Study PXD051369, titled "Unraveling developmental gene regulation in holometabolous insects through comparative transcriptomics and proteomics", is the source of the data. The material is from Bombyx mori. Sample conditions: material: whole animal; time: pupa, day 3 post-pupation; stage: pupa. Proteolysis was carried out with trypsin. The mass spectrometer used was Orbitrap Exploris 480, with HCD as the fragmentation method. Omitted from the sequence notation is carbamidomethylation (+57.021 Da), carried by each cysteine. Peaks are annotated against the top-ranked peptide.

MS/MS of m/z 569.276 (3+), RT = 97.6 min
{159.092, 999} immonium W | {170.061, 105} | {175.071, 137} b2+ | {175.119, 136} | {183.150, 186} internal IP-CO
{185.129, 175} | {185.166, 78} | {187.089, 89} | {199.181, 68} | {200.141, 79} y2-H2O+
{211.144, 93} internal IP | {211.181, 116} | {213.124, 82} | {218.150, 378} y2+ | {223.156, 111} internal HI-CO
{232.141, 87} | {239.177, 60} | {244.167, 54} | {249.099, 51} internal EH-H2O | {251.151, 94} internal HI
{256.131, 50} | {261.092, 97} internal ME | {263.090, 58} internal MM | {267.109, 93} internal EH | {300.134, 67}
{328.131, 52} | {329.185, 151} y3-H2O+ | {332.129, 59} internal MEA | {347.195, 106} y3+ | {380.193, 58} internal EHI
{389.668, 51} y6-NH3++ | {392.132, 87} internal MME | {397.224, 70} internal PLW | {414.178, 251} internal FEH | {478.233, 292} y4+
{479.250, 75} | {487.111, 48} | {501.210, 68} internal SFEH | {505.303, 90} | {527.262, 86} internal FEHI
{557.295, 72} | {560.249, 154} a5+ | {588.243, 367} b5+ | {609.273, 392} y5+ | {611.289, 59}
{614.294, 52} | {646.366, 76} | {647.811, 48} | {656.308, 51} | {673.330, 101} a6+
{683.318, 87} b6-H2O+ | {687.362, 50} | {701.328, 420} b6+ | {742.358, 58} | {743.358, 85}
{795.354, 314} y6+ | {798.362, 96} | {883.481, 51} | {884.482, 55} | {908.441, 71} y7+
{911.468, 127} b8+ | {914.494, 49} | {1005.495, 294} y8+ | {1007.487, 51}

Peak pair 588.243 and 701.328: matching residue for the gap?
The distance between the peaks is 113.085, which fits the residue mass of leucine or isoleucine (L/I), 113.084.

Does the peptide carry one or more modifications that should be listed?
Modifications to report: none.

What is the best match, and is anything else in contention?
SSFEHIPLWMMEAK
Confidence in the match: 99%

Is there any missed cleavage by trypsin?
The peptide contains none.